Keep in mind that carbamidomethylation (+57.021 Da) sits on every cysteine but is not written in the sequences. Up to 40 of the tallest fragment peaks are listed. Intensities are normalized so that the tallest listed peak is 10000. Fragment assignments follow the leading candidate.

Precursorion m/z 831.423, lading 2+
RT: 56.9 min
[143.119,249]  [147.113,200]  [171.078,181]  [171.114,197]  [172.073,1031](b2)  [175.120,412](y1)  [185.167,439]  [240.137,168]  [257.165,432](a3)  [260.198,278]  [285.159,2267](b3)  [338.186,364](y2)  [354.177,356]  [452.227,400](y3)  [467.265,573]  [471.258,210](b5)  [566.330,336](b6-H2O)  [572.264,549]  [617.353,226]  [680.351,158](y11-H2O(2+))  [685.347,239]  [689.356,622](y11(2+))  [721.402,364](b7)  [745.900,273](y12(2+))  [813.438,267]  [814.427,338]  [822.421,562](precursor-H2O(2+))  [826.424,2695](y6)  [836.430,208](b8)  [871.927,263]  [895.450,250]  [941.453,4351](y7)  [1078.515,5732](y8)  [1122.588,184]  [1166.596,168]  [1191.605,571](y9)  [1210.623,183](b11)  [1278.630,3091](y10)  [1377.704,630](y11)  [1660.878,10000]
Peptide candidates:
1. GNLVSIHN[Deamidated]FNINYR 99%
PTMs: deamidation on N8
Formula: C74H112N22O22
Monoisotopic mass: 1660.8322 Da
Share of listed intensity explained: 62%
Bond coverage: 10 of 13
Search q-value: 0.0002
Source protein: Bone marrow proteoglycan (PRG2, P13727)
Position in protein: 131-144
Organism: Homo sapiens
Neutral mass: 1660.831 Da
Order not shown by the fragments: G1-N2, F9-I11

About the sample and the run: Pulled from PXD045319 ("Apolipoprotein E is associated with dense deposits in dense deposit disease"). Organism of origin: Homo sapiens. Sample details: material: laser-microdissected glomeruli (FFPE kidney biopsy); clinical group: C3 glomerulonephritis. Cleaved with trypsin.